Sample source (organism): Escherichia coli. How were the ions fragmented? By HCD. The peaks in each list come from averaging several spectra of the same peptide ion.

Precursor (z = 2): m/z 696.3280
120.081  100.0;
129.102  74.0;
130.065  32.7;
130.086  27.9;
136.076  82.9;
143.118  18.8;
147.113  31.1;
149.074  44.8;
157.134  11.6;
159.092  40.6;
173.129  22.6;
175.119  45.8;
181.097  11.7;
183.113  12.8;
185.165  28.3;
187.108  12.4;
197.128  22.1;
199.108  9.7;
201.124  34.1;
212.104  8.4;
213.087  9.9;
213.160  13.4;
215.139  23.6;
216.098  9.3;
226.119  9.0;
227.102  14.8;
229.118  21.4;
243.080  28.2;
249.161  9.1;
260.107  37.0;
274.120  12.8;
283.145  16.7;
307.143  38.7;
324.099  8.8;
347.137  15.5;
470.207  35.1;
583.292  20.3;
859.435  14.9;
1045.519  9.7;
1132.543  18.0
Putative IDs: {"MQSWYLLYC(+57.02)K": 0.99}
Chemical formula: C65H94N14O16S2
Calculated monoisotopic mass: 1390.6414 Da
Matched intensity: 46%
Backbone bonds with an ion: 7 of 9
Residues the ladder does not order: M1-Q2, Y5-L6
Assigned peaks: y1-H2O 129.102, y1-NH3 130.086, imm(Y) 136.076, y1 147.113, imm(W) 159.092, b2-NH3 243.080, b2 260.107, y2 307.143, b3 347.137, y3 470.207, y4 583.292, y6 859.435, y7 1045.519, y8 1132.543